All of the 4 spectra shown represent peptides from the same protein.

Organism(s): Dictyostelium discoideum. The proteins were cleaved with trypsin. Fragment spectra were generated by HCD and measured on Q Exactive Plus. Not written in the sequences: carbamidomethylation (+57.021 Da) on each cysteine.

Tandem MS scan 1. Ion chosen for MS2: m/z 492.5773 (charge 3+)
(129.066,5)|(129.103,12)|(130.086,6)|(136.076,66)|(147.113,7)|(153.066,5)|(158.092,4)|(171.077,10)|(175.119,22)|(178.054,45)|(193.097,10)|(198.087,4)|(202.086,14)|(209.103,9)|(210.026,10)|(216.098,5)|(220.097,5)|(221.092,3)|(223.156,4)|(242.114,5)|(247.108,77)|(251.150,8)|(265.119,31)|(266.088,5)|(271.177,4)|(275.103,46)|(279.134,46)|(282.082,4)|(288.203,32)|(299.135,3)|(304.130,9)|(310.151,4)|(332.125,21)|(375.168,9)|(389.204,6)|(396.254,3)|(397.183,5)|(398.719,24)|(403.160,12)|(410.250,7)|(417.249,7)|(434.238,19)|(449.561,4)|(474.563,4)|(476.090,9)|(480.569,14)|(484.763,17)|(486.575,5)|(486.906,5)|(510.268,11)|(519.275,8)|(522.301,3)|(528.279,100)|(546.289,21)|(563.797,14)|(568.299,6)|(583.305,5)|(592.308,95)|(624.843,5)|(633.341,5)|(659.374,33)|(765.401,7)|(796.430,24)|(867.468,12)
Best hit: EYGASTAHLEELR
Estimated confidence: secure, 99%
Peaks accounted for: 129.066 internal-GA | 136.076 imm(Y) | 158.092 y1-NH3 | 175.119 y1 | 193.097 internal-YG-CO | 198.087 internal-GAS-H2O | 209.103 internal-AH | 216.098 internal-GAS | 221.092 internal-YG | 223.156 internal-HL-CO | 251.150 internal-HL | 265.119 a2 | 271.177 y2-NH3 | 275.103 b2-H2O | 288.203 y2 | 310.151 internal-TAH | 332.125 b3-H2O | 397.183 internal-STAH | 398.719 y6++ | 403.160 b4-H2O | 417.249 y3 | 434.238 y7++ | 449.561 y12+++ | 484.763 y8++ | 486.575 prec-H2O+++ | 486.906 prec-H2O+++ 13C | 519.275 y9-H2O++ | 528.279 y9++ | 546.289 y4 | 563.797 y10++ | 583.305 y11-H2O++ | 592.308 y11++ | 659.374 y5 | 796.430 y6 | 867.468 y7

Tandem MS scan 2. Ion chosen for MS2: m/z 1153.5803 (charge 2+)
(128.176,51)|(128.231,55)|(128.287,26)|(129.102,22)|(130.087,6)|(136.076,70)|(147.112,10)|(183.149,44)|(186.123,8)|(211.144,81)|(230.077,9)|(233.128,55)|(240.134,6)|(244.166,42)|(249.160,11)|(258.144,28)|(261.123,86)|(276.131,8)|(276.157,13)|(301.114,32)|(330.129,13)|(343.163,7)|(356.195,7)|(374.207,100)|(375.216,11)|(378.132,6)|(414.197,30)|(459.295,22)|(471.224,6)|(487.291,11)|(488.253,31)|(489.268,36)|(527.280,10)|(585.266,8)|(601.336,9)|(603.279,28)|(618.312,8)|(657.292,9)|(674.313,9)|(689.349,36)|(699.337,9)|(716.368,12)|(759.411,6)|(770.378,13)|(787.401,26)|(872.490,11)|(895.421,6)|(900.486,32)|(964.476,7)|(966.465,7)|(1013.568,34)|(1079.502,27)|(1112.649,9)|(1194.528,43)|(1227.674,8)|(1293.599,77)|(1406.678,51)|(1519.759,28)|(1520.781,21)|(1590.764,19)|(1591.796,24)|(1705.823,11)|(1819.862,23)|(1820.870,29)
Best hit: LPYINDALIVDDFQAENVEK
Estimated confidence: secure, 99%
Peaks accounted for: 129.102 y1-H2O | 130.087 y1-NH3 | 136.076 imm(Y) | 147.112 y1 | 183.149 a2 | 211.144 b2 | 230.077 internal-ND | 233.128 internal-PY-CO | 258.144 y2-H2O | 261.123 internal-PY | 276.157 y2 | 301.114 internal-NDA | 330.129 internal-VDD | 343.163 internal-IND | 356.195 b3-H2O | 374.207 b3 | 378.132 internal-DDF | 414.197 internal-INDA | 459.295 a4 | 487.291 b4 | 488.253 internal-PYIN | 489.268 y4 | 601.336 b5 | 603.279 internal-PYIND | 618.312 y5 | 674.313 internal-PYINDA | 689.349 y6 | 699.337 b6-NH3 | 716.368 b6 | 770.378 b7-NH3 | 787.401 b7 | 872.490 a8 | 900.486 b8 | 964.476 y8 | 1013.568 b9 | 1079.502 y9 | 1112.649 b10 | 1194.528 y10 | 1227.674 b11 | 1293.599 y11 | 1406.678 y12 | 1519.759 y13 | 1705.823 y15 | 1819.862 y16 | 1820.870 y16 13C

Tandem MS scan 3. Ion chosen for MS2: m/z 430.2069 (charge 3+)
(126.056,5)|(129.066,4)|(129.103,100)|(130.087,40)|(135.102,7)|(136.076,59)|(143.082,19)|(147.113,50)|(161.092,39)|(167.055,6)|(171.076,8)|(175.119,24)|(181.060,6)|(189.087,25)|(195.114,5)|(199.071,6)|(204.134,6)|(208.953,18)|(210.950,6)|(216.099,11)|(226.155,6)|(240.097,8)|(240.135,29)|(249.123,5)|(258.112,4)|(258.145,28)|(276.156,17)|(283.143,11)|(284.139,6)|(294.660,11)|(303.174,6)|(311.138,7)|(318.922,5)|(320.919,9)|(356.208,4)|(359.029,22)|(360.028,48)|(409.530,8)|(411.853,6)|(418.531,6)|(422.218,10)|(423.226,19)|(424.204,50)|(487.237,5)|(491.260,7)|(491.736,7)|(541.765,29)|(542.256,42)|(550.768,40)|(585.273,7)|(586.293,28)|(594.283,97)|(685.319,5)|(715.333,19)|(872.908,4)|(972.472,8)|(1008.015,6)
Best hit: TSQEKEYFEK
Estimated confidence: secure, 99%
Peaks accounted for: 129.103 y1-H2O | 130.087 y1-NH3 | 136.076 imm(Y) | 147.113 y1 | 161.092 a2 | 171.076 b2-H2O | 189.087 b2 | 216.099 internal-SQ | 258.145 y2-H2O | 276.156 y2 | 283.143 internal-YF-CO | 311.138 internal-YF | 422.218 y6++ | 423.226 y3 | 424.204 prec-H2O+++ | 541.765 y8-H2O++ | 542.256 y8-NH3++ | 550.768 y8++ | 585.273 y9-H2O++ | 586.293 y4 | 594.283 y9++ | 685.319 b6-H2O | 715.333 y5 | 972.472 y7

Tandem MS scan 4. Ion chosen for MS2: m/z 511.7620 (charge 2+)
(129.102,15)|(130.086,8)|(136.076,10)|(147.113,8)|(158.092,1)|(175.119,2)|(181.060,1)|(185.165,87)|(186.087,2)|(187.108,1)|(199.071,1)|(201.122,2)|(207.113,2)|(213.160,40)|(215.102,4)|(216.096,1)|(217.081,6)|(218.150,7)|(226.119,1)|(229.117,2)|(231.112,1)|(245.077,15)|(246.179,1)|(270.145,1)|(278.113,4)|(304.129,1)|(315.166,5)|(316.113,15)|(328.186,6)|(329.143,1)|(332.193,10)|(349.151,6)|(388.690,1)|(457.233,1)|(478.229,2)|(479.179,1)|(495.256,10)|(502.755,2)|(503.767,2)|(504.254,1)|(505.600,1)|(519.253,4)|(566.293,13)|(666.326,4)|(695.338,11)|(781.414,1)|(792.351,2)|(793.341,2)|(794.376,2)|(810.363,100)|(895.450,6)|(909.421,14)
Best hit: LVDEAYNAK
Estimated confidence: secure, 99%
Peaks accounted for: 129.102 y1-H2O | 130.086 y1-NH3 | 136.076 imm(Y) | 147.113 y1 | 158.092 internal-NA-CO | 185.165 a2 | 186.087 internal-NA | 187.108 internal-VD-CO | 201.122 y2-NH3 | 213.160 b2 | 215.102 internal-VD | 217.081 internal-DE-CO | 218.150 y2 | 245.077 internal-DE | 278.113 internal-YN | 315.166 y3-NH3 | 316.113 internal-DEA | 328.186 b3 | 332.193 y3 | 349.151 internal-AYN | 457.233 b4 | 478.229 y4-NH3 | 479.179 internal-DEAY | 495.256 y4 | 502.755 prec-H2O++ | 566.293 y5 | 695.338 y6 | 792.351 y7-H2O | 793.341 y7-NH3 | 810.363 y7

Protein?
ATP synthase F(1) complex catalytic subunit beta, mitochondrial (atp5f1b, Q55CS9).

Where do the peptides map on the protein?
TSQEKEYFEK (46-55), LPYINDALIVDDFQAENVEK (100-119), LVDEAYNAK (605-613), EYGASTAHLEELR (619-631).

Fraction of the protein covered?
52 of 651 residues (8%).